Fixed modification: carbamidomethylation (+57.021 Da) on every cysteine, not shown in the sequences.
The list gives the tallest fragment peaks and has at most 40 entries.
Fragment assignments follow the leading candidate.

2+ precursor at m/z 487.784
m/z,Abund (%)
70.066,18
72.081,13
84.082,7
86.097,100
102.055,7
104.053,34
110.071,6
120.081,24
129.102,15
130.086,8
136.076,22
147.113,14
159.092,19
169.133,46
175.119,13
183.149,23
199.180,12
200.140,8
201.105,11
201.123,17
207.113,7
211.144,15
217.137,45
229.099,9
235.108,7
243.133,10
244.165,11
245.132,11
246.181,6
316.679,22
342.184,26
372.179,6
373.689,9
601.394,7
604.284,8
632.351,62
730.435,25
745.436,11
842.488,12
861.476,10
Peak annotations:
86.097 immonium L/I
217.137 a2
104.053 immonium M
730.435 y6
129.102 y1-18
147.113 y1
72.081 immonium V
245.132 b2
861.476 y7
130.086 y1-17
84.082 immonium K-17
601.394 y5
102.055 immonium E
246.181 y2
372.179 int. EIE
Match: LMEIELVK (0.99)
Mods: none
Monoisotopic mass: 973.5518 Da
Precursor neutral mass: 973.553 Da
Apparently also in the isolation window: MPLPVNFR [z=2] - y1 175.119, b2 229.099, b3 342.184, y5 632.351, y6 745.436, y7 842.488

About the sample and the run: The sample was obtained from Psylliodes chrysocephalus. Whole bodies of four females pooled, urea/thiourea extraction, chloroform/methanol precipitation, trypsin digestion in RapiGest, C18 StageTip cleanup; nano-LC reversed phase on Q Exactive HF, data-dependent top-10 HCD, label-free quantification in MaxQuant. Conditions of this sample: material: whole body, adult females (pool of 4). Proteins were proteolysed with trypsin. Fragmented using HCD.